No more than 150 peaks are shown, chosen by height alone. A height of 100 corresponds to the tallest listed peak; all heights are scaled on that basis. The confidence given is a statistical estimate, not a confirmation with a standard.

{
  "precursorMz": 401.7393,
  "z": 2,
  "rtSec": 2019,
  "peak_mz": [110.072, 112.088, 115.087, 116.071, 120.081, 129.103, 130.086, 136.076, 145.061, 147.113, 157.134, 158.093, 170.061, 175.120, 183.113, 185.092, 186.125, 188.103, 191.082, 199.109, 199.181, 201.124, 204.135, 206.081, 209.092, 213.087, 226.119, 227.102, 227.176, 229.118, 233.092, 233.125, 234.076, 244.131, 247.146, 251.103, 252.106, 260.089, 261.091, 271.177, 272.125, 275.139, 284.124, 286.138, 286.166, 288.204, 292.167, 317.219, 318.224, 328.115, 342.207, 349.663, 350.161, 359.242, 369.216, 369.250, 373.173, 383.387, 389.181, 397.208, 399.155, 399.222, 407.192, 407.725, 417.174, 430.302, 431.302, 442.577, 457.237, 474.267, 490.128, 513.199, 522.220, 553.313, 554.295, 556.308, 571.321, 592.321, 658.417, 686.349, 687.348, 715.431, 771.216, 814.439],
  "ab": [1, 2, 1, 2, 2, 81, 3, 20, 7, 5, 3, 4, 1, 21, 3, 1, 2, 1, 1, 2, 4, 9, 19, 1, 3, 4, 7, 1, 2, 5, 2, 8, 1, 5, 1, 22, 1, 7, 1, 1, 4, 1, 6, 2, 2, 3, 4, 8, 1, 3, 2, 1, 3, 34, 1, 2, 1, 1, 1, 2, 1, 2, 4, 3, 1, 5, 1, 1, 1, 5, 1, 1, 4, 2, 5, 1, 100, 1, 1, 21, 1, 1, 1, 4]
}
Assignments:
y1-H2O	129.10
y1-NH3	130.09
b2	145.06
y1	147.11
y2-H2O	186.13
y2	204.14
b3	260.09
b3 isotope	261.09
y3	317.22
y3 isotope	318.22
b4	373.17
y4	430.30
y4 isotope	431.30
y6	658.42
y7	715.43
Hits:
* SGDILIGK - 0.90
PTMs: none; Elemental formula: C35H63N9O12; Intensity explained: 27%; Bond coverage: 7 of 7; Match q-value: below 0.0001; Measured neutral mass: 801.464 Da; Stretches of unproven order: none
Likely interfering peptide: IDYKDPDALR (3+), giving y1 175.12, b2 229.12, y2 288.20, y3 359.24, y4 474.27, y5 571.32, y6 686.35, y7 814.44

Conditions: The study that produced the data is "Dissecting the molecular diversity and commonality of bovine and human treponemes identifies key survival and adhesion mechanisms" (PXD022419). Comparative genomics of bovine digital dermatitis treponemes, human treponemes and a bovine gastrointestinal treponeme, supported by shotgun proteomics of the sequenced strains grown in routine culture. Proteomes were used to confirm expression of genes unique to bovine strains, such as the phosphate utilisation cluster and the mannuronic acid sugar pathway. Conditions of this sample: material: cell pellet. Proteolytic enzyme: trypsin. Acquired on Q Exactive.